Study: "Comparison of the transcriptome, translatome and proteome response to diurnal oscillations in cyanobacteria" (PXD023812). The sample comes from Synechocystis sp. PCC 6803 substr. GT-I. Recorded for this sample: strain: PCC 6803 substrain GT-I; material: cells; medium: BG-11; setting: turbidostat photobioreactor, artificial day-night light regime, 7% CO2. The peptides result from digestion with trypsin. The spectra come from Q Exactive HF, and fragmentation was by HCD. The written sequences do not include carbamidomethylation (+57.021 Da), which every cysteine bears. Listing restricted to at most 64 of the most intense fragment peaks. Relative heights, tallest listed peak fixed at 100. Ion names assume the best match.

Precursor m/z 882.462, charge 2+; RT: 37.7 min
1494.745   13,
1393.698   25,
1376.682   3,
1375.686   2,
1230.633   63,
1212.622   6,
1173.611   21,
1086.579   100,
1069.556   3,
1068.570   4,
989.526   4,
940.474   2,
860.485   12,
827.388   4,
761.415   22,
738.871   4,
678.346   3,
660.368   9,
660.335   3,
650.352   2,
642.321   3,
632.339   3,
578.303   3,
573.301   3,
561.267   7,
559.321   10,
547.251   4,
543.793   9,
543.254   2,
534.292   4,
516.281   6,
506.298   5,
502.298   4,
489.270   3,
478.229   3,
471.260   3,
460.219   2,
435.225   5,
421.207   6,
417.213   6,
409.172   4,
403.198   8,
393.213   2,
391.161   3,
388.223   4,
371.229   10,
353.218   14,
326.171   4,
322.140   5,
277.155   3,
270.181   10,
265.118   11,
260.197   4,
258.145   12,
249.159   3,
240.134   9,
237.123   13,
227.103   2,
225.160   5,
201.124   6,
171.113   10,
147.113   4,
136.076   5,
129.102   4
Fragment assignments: 129.102: y1-H2O | 136.076: immonium Y | 147.113: y1 | 171.113: b2 | 201.124: internal-VT | 227.103: internal-PE | 237.123: internal-TY-CO | 240.134: internal-GVT-H2O | 258.145: internal-GVT | 260.197: y2 | 265.118: internal-TY | 270.181: b3 | 322.140: internal-TYG | 326.171: internal-PEV | 353.218: b4-H2O | 371.229: b4 | 409.172: internal-TYGS | 421.207: internal-GVTY | 502.298: y5 | 506.298: a5 | 516.281: b5-H2O | 534.292: b5 | 543.793: y11^2+ | 559.321: y6 | 573.301: b6-H2O | 578.303: y12-H2O^2+ | 650.352: a7 | 660.335: b7-H2O | 660.368: y7 | 678.346: b7 | 738.871: y15-H2O^2+ | 761.415: y8 | 860.485: y9 | 989.526: y10 | 1068.570: y11-H2O | 1069.556: y11-NH3 | 1086.579: y11 | 1173.611: y12 | 1212.622: y13-H2O | 1230.633: y13 | 1375.686: y14-H2O | 1376.682: y14-NH3 | 1393.698: y14 | 1494.745: y15
Interpretation: IGVTYGSPEVTTGGNALK - 99%
Elemental formula: C77H126N20O27
Monoisotopic mass: 1762.9101 Da
Backbone bonds with an ion: 14 of 17
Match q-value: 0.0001
Source protein: Protein RecA (recA, P74737)
Location: 201-218
Organism: Synechocystis sp.